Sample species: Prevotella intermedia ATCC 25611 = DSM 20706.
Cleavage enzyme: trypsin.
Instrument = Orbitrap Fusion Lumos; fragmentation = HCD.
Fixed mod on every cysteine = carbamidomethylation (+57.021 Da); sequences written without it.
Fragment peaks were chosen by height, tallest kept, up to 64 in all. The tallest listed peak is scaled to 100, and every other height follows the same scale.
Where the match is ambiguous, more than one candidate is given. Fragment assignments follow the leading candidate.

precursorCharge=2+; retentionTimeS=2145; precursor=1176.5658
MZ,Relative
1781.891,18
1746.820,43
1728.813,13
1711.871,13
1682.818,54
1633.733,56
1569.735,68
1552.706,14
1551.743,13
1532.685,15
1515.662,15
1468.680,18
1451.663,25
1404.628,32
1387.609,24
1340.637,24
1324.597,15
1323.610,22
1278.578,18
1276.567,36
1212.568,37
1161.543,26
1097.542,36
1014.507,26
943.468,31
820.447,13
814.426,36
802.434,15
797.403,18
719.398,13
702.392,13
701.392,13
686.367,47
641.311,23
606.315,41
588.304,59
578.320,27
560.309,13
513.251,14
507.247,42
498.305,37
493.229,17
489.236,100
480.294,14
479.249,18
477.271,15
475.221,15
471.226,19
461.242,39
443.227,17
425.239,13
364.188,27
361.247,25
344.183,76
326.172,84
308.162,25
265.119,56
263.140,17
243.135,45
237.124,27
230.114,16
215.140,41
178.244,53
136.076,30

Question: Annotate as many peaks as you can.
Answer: 361.247 y3 +TIK, 498.305 y4 +H, 686.367 y6 +GM, 814.426 y7 +Q, 943.468 y8 +E, 1014.507 y9 +A, 1161.543 y10 +M[Oxidation], 1276.567 y11 +D, 1404.628 y12 +Q, 1532.685 y13 +Q, 1633.733 y14 +T, 1746.820 y15 +L, 243.135 b2 +EL, 344.183 b3 +T, 507.247 b4 +Y, 606.315 b5 +V, 719.398 b6 +L, 820.447 b7 +T, 480.294 y4-H2O, 797.403 y7-NH3, 1097.542 y10-CH4SO, 1212.568 y11-CH4SO, 1340.637 y12-CH4SO, 1387.609 y12-NH3, 1468.680 y13-CH4SO, 1515.662 y13-NH3, 1569.735 y14-CH4SO, 1682.818 y15-CH4SO, 1728.813 y15-H2O, 1781.891 y16-CH4SO, 326.172 b3-H2O, 489.236 b4-H2O, 588.304 b5-H2O, 701.392 b6-H2O, 802.434 b7-H2O, 215.140 a2, 479.249 a4, 578.320 a5, 230.114 int(TQ), 237.124 int(TY-CO), 263.140 int(YV), 265.119 int(TY), 364.188 int(TYV), 477.271 int(LTYV), 136.076 imm. Y

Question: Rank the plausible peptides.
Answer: ELTYVLTQQDM[Oxidation]AEQGMHTIK, 0.99

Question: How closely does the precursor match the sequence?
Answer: Calculated m/z: 1176.5641; error: +1.4 ppm.

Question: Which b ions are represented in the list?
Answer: b2, b3, b4, b5, b6 and b7.